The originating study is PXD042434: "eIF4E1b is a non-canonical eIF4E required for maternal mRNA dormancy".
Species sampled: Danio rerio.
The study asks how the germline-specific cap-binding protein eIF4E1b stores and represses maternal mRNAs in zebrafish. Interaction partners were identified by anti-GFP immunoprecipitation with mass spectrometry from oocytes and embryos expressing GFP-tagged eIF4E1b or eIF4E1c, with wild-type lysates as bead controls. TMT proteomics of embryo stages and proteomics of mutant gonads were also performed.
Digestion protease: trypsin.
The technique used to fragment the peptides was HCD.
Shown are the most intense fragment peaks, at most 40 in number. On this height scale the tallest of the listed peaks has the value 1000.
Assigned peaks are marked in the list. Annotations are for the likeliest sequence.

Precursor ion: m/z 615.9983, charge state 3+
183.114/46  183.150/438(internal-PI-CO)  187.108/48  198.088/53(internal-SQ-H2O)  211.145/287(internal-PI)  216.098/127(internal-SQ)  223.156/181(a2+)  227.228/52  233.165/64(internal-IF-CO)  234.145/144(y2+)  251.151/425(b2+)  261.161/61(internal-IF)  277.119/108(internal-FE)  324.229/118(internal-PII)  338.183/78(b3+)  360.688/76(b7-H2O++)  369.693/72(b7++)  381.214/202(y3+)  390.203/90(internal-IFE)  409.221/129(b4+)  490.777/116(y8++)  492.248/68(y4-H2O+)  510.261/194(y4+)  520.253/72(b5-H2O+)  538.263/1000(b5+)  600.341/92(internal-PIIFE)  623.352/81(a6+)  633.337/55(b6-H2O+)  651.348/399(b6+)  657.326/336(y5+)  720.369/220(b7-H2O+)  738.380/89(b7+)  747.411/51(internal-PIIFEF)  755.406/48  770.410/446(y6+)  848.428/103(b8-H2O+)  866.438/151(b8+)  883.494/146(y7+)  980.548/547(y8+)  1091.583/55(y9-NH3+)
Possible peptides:
- HLSAEISQPIIFEFSK: 0.99
Modified residues: none | Molecular formula: C86H132N20O25 | Precursor error: +3.1 ppm | Explained intensity: 97% | Bonds covered: 13 of 15 | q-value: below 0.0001 | From protein: Vitellogenin 3, phosvitinless isoform X1 (vtg3, A0AC58GPD5) | Residues: 110-125 | Measured neutral mass: 1844.973 Da | Order taken from the database: H1-L2, S15-K16